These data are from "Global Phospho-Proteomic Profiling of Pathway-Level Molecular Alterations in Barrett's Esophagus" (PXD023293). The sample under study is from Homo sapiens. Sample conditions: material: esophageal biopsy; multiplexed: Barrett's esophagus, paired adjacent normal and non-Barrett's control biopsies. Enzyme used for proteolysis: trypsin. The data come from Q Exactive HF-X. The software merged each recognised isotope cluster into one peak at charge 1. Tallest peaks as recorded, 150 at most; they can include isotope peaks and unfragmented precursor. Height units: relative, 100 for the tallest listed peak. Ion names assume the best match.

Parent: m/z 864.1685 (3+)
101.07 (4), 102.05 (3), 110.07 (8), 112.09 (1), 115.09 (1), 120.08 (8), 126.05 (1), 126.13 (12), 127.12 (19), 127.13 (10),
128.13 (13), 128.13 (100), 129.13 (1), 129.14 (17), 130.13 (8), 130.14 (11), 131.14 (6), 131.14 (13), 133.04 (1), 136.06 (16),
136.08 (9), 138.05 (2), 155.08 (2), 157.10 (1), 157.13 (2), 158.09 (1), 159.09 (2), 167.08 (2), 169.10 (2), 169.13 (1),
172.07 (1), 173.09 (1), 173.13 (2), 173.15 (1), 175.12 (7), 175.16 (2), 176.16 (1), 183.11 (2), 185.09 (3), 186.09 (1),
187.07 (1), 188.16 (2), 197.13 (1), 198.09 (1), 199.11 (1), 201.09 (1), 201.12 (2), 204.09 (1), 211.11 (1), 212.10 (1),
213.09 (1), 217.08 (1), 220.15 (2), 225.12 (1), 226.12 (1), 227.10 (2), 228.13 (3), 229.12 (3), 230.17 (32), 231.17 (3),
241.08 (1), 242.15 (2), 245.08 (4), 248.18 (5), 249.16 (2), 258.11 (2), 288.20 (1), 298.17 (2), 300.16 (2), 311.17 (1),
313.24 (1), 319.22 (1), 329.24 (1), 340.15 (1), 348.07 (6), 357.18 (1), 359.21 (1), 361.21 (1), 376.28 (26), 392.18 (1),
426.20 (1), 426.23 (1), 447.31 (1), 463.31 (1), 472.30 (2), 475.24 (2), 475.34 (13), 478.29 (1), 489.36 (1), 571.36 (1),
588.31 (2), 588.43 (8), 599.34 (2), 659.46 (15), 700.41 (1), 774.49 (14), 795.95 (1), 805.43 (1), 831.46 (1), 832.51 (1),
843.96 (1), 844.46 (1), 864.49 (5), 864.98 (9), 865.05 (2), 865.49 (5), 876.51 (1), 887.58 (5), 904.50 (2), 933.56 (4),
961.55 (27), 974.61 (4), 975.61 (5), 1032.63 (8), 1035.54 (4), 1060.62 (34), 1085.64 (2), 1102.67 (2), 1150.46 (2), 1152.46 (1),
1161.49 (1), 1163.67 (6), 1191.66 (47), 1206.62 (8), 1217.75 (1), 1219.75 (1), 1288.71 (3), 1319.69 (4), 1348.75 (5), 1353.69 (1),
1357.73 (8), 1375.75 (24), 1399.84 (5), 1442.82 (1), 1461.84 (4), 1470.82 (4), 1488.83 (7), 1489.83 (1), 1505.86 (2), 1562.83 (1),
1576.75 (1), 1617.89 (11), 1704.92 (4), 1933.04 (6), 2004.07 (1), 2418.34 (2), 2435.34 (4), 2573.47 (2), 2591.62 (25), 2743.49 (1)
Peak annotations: y1 376.28, y2 475.34, y3 588.43, y4 659.46, y5 774.49, y6 887.58, y7 974.61, y8 1102.67, y11 1399.84, b1 361.21, b3 832.51, b4 961.55, b5 1060.62, b6 1191.66, b7 1288.71, b8 1375.75, b9 1488.83, y8-NH3 1085.64, b8-H2O 1357.73, b9-H2O 1470.82, a4 933.56, a5 1032.63, a6 1163.67, int PS-CO 157.10, int PS-H2O 167.08, int SI-CO 173.13, int SI-H2O 183.11, int PS 185.09, int DA 187.07, int SI 201.12, int EV-H2O 211.11, int EV 229.12, int IQ 242.15, int PSI 298.17, int LDA 300.16, int PSIQ 426.23, immonium Q 101.07, immonium E 102.05, tag ion 230.17, tag reporter 126.13, tag reporter 127.12, tag reporter 127.13, tag reporter 128.13, tag reporter 128.13, tag reporter 129.13, tag reporter 129.14, tag reporter 130.13, tag reporter 130.14, tag reporter 131.14, tag reporter 131.14, tag ion M+1 231.17, b9 M+1 1489.83
Suggested sequence: (tmt)-MNK(tmt)EVMPSIQSLDALVK(tmt) (99%)
Modified residues: a TMT 6/10/11-plex tag on the N-terminus, a TMT 6/10/11-plex tag on K3 and a TMT 6/10/11-plex tag on K17
Chemical formula: C106[13C]12H203N24[15N]3O32S2
Precursor error: -0.2 ppm
Cleavages seen: 15 of 16
Species: Homo sapiens